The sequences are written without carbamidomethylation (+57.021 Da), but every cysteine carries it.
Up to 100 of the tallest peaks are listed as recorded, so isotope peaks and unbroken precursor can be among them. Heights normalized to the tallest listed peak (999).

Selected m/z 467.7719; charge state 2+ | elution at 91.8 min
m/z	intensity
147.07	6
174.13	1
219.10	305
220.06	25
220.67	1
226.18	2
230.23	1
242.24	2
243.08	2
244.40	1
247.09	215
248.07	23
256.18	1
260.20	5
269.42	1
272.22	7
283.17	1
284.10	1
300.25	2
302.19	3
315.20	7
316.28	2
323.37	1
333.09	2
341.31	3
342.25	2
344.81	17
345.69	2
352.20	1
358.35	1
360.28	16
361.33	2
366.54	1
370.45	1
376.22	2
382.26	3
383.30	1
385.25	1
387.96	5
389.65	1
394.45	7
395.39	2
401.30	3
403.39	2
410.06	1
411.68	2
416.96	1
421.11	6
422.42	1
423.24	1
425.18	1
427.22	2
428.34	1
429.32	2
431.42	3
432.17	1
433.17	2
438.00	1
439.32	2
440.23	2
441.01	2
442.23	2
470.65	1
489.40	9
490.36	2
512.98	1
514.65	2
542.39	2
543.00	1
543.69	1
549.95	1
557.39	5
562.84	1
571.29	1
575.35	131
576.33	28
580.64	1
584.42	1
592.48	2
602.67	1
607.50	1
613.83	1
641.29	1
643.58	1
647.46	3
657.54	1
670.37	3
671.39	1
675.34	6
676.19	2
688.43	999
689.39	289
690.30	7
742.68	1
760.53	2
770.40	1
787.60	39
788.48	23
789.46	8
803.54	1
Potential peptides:
- FVIEWLK 99%
Chemical formula: C48H71N9O10
Calculated mass: 933.5324 Da
Bond coverage: 4 of 6
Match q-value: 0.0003
Precursor neutral mass: 933.529 Da
Interpreted peaks:
  688.43 y5
  219.10 a2
  689.39 y5 13C
  247.09 b2
  575.35 y4
  787.60 y6
  576.33 y4 13C
  788.48 b6
  789.46 b6 13C

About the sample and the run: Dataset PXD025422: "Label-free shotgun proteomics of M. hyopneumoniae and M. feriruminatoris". Organisms in this study: Mesomycoplasma hyopneumoniae 232 and Mycoplasma feriruminatoris. Sample details: strain: 232; material: cells; medium: Hayflick medium without glucose with 0.5% sodium pyruvate; time: 48 h growth. Enzyme used for proteolysis: trypsin. Fragmentation was carried out by CID, with LTQ Orbitrap Velos as the instrument. Low-resolution MS/MS; allow 0.5 m/z on fragment masses.